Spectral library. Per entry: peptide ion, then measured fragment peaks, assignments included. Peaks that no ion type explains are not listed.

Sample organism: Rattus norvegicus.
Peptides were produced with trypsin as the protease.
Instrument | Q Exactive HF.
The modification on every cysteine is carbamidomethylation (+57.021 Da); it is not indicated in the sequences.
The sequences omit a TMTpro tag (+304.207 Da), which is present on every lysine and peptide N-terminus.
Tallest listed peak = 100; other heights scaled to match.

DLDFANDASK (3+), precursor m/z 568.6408
120.081 62 immonium F
230.077 7 int. ND
305.214 9 intact tag
420.241 12 b1
451.320 27 y1
533.325 9 b2
538.352 44 y2
609.389 15 y3
648.352 100 b3
724.416 7 y4
767.425 25 a4
795.420 43 b4
838.459 6 y5
866.453 16 b5
1095.527 7 b7
Assignment confidence: 0.99